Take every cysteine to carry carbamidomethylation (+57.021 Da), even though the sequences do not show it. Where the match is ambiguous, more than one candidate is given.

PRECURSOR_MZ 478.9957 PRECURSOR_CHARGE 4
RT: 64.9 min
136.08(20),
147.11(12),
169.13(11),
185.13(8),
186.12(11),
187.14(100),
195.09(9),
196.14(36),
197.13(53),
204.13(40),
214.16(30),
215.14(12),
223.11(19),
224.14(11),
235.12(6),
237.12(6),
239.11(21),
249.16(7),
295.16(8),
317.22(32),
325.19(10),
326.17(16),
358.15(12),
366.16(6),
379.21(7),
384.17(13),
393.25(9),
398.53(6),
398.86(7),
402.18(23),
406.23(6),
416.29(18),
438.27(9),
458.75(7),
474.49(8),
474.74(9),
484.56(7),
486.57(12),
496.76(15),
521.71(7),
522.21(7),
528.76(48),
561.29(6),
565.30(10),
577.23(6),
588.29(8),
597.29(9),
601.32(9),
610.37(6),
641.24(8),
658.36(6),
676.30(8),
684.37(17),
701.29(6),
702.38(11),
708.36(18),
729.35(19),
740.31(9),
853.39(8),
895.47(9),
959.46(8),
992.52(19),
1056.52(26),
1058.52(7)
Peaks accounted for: 147.11 -> y1 | 204.13 -> y2 | 317.22 -> y3 | 416.29 -> y4 | 610.37 -> y6 | 379.21 -> y7²⁺ | 959.46 -> y9 | 1056.52 -> y10 | 528.76 -> y10²⁺ | 597.29 -> y11²⁺ | 398.53 -> y11³⁺ | 729.35 -> y13²⁺ | 486.57 -> y13³⁺ | 186.12 -> y2-H2O | 992.52 -> y10-CH4SO | 496.76 -> y10-CH4SO²⁺ | 588.29 -> y11-H2O²⁺ | 224.14 -> b2-H2O | 325.19 -> b3-H2O | 326.17 -> b3-NH3 | 438.27 -> b4-H2O | 702.38 -> b6-H2O | 214.16 -> a2 | 474.49 -> precursor-H2O⁴⁺ | 474.74 -> precursor-NH3⁴⁺ | 187.14 -> internal IT-CO | 195.09 -> internal GH | 197.13 -> internal IT-H2O | 215.14 -> internal IT | 235.12 -> internal HP | 239.11 -> internal TH | 384.17 -> internal YTH-H2O | 402.18 -> internal YTH | 641.24 -> internal PSDM[+15.9949]GH | 136.08 -> imm. Y | 398.86 -> y11³⁺ 13C
Proposed peptides:
1. QITIYTHPSDM[+15.9949]GHVIGK, 99%
Mods: oxidation on M11 | Formula: C84H133N23O26S | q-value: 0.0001

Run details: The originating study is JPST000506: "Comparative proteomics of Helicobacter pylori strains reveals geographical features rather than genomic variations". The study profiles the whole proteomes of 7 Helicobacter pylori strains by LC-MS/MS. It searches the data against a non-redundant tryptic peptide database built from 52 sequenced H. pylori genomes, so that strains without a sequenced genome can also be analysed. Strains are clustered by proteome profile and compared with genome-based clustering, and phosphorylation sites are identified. The sample: organism: Helicobacter pylori. The protease here was trypsin.